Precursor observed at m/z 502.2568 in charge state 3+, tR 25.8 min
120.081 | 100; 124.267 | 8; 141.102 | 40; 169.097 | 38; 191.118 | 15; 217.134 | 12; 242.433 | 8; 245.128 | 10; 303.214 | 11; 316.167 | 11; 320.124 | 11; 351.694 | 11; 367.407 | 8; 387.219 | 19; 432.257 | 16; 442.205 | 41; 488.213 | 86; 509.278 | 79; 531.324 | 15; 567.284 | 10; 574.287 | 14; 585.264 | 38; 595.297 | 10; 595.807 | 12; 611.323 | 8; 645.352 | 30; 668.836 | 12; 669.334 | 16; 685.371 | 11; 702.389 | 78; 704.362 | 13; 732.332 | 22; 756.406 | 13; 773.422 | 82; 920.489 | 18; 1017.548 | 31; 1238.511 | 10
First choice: PAFGDPFAGNVERK
Est. probability: 0.99
Modifications: none
Precursor mass error: +1.0 ppm
Intensity explained: 83%
Cleavages seen: 10 of 13
Protein: Ubiquinone biosynthesis protein COQ7 (CPZ25_005455, A0A4V1GLS4)
Taxon: Eubacterium maltosivorans
Order not fixed by the main ion series: G4-D5, G9-N10, R13-K14
Fragment annotation:
m/z 303.214: y2 +RK
m/z 432.257: y3 +E
m/z 531.324: y4 +V
m/z 702.389: y6 +GN
m/z 351.694: y6++
m/z 773.422: y7 +A
m/z 387.219: y7++
m/z 920.489: y8 +F
m/z 1017.548: y9 +P
m/z 509.278: y9++
m/z 595.297: y11++ +GD
m/z 668.836: y12++ +F
m/z 704.362: y13++ +A
m/z 169.097: b2 +PA
m/z 316.167: b3 +F
m/z 488.213: b5 +GD
m/z 585.264: b6 +P
m/z 732.332: b7 +F
m/z 685.371: y6-NH3
m/z 756.406: y7-NH3
m/z 141.102: a2
m/z 217.134: PF-CO internal
m/z 245.128: PF internal
m/z 320.124: FGD internal
m/z 120.081: imm(F)
m/z 669.334: y12++ isotope

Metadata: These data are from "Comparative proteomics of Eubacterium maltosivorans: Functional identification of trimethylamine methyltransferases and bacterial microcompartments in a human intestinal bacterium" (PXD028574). organism=Eubacterium maltosivorans. The protease used was trypsin. Instrument and fragmentation method: Orbitrap Exploris 480, HCD.